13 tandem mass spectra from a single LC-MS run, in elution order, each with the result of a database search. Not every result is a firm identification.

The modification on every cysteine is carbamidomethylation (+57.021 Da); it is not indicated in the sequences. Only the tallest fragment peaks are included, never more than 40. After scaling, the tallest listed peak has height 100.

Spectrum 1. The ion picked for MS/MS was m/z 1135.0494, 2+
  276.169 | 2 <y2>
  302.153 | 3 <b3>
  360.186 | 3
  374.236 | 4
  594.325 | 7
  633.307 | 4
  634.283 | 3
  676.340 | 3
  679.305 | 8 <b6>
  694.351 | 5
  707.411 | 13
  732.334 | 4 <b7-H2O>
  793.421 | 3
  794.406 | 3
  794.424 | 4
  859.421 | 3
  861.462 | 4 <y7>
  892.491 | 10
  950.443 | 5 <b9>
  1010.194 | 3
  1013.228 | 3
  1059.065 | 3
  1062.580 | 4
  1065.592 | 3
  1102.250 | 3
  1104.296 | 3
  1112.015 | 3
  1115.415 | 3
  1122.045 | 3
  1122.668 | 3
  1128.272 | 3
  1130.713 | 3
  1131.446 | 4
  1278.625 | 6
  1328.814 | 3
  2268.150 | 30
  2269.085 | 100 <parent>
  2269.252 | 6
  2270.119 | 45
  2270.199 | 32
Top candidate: MGLTFEAEAEEISTEEIITR
Estimated confidence: 90%
Modified residues: none
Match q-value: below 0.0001
Neutral mass: 2268.084 Da
Probably co-isolated: AFGFSAIVVVGNEDGVIGYGLGK (2+), giving 594.325 y6 | 707.411 y7 | 793.421 b8 | 892.491 b9 | 1278.625 y13

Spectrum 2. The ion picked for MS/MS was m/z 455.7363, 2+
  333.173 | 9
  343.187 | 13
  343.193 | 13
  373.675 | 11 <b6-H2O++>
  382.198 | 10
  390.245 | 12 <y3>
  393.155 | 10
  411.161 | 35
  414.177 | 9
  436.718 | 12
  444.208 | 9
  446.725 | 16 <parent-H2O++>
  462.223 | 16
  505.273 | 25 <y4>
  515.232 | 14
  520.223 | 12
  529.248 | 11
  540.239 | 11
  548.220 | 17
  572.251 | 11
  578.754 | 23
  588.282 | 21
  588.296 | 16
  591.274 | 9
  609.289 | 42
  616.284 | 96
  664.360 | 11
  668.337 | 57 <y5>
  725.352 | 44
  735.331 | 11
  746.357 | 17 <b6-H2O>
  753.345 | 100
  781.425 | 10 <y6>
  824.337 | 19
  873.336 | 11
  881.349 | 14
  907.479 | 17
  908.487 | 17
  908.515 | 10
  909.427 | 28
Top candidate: ELYDSRK
Estimated confidence: 95%
Modified residues: none
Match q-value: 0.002
Neutral mass: 909.458 Da

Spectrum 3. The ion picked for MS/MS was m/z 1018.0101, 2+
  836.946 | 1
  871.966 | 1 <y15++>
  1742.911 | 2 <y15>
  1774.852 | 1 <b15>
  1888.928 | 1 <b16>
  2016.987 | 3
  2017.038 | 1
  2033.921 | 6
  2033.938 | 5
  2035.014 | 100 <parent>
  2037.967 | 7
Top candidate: YEAPHYKVEASEKEINK
Estimated confidence: 60%
Neutral mass: 2034.006 Da

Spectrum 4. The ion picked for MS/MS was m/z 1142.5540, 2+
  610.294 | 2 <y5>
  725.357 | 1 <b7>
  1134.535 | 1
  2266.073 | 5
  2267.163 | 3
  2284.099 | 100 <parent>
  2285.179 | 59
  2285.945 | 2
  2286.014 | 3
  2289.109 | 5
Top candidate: GHITTQSTTLNQTQYSFNSR
Estimated confidence: 60%
Neutral mass: 2283.093 Da

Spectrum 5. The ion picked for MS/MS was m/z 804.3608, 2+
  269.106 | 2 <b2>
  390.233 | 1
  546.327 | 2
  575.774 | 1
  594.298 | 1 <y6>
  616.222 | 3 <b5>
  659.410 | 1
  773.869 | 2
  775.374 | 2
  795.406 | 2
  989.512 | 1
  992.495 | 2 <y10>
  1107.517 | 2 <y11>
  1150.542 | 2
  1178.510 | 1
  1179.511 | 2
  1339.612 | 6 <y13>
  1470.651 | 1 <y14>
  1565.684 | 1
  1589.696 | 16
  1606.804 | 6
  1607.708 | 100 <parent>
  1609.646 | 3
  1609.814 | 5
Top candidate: HMTMDGNNLGFTGGR
Estimated confidence: 90%
Modified residues: none
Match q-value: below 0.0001
Neutral mass: 1606.707 Da

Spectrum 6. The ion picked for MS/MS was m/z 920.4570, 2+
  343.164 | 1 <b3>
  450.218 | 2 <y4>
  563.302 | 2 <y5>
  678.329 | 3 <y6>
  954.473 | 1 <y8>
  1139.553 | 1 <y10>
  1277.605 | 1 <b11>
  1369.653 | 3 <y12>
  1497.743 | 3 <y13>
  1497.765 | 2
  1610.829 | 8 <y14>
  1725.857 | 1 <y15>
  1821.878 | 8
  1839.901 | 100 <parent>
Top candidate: NDIKTENAYLDISSEK
Estimated confidence: 99%
Modified residues: none
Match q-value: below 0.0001
Neutral mass: 1838.899 Da

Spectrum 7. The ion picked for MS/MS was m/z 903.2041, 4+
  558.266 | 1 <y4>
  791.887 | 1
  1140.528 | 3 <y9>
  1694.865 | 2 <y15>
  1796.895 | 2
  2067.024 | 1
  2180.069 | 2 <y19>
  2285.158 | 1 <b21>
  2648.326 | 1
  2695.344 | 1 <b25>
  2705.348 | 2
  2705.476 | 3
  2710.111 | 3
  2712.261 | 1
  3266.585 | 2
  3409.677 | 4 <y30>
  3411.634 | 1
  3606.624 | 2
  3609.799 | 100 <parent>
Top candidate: SIAANMKENETKINEELIGAQGKPQEIDGYYR
Estimated confidence: 60%
Neutral mass: 3608.787 Da

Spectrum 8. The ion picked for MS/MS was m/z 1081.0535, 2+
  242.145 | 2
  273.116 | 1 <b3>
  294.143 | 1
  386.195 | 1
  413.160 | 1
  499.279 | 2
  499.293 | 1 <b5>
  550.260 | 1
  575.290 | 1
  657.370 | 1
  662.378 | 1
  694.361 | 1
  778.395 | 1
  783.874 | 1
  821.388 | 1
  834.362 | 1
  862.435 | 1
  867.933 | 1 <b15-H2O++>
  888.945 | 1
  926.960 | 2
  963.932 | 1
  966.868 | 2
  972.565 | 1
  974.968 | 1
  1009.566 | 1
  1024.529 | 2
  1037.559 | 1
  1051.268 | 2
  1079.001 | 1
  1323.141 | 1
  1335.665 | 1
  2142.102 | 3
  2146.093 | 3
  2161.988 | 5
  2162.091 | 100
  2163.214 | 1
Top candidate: SGQLIYDSLDRNLYNVYK
Estimated confidence: 60%
Neutral mass: 2160.092 Da

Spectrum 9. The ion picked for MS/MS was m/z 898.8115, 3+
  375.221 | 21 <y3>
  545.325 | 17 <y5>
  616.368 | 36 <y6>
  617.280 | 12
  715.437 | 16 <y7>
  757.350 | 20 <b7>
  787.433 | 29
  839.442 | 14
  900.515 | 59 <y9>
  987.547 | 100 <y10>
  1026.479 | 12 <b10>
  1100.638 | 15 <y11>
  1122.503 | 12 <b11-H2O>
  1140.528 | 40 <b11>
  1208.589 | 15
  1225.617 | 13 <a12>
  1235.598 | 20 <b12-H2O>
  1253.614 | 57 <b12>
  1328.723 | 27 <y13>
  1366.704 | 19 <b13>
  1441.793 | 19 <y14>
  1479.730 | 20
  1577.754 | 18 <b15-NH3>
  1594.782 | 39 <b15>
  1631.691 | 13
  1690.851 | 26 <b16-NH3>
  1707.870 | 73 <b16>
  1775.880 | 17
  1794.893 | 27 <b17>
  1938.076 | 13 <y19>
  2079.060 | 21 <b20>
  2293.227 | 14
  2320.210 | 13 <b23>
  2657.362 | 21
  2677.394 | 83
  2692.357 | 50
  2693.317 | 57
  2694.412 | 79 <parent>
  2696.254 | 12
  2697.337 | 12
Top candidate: GDDINKNPTANLLNNLSGQVAGLDIK
Estimated confidence: 90%
Modified residues: none
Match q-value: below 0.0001
Neutral mass: 2693.413 Da

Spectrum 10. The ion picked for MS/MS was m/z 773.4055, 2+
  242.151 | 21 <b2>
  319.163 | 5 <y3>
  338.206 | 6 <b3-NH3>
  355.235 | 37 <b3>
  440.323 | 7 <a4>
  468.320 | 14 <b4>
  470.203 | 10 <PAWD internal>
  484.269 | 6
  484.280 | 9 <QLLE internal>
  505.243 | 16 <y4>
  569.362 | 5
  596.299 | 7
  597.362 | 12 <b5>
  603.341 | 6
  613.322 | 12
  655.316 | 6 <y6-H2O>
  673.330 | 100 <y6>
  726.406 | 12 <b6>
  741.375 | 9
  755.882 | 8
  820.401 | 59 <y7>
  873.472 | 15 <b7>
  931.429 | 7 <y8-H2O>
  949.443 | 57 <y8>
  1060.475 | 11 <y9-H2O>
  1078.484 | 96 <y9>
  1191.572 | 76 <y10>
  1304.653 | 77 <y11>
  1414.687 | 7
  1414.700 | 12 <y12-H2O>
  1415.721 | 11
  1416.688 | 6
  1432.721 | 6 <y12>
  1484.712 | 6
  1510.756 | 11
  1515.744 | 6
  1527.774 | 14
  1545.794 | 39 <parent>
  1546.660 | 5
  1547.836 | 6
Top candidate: LQLLEEFPAWDGK
Estimated confidence: 99%
Modified residues: none
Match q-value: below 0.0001
Neutral mass: 1544.796 Da

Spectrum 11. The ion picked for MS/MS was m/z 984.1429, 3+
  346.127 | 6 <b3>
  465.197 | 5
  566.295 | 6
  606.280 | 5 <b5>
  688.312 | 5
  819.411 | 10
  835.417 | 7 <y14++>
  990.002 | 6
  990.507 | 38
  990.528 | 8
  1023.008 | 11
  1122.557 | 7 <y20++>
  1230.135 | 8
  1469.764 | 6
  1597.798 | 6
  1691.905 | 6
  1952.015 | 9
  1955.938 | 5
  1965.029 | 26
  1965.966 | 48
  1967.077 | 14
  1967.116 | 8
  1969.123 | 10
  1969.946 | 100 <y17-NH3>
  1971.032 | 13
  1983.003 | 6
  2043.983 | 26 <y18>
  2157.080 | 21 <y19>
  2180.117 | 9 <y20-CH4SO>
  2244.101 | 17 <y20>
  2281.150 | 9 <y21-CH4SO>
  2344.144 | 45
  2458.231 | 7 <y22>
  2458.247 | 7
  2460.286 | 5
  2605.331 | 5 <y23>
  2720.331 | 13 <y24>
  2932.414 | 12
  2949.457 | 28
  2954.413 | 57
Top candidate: TEDFLTSIGM[Oxidation]VALCGDRDSILSDYKK
Estimated confidence: 90%
Modified residues: oxidation on M10
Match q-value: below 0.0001
Neutral mass: 2949.407 Da

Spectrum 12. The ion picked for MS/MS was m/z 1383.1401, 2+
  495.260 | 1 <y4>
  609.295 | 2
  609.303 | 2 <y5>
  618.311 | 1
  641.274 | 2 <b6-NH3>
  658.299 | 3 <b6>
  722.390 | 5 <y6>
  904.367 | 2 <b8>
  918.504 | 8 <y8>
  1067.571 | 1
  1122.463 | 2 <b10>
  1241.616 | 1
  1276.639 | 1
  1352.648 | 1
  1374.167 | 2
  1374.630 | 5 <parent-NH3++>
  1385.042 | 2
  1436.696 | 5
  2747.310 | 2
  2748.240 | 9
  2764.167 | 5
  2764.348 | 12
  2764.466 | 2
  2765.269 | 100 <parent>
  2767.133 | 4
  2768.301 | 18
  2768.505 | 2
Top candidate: NNGVCIMDFAEANYTFPVINSNFK
Estimated confidence: 90%
Modified residues: only the fixed ones
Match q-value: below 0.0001
Neutral mass: 2764.266 Da

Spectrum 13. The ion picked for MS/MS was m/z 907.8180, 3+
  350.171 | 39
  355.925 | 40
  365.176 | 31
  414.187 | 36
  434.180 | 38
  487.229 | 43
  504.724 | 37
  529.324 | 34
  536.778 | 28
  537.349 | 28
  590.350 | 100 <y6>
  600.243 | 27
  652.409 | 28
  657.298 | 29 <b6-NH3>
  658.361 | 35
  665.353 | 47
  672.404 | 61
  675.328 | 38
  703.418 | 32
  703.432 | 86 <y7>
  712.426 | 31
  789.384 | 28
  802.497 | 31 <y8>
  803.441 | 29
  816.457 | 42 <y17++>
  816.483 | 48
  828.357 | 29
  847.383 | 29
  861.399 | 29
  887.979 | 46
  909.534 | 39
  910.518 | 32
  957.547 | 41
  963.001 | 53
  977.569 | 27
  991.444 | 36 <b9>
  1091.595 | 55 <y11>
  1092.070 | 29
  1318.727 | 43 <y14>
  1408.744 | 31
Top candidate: QLMSDVPYGVLLSGGLDSSVISAITAK
Estimated confidence: 90%
Modified residues: none
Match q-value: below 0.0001
Neutral mass: 2720.432 Da

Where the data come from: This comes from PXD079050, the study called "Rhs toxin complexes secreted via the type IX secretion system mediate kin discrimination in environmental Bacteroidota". The specimen is from Chryseobacterium nematophagum. Sample conditions: material: culture supernatant (secreted proteins); time: overnight culture; extract: TCA precipitation. Digestion enzyme: trypsin. The mass spectrometer was timsTOF HT.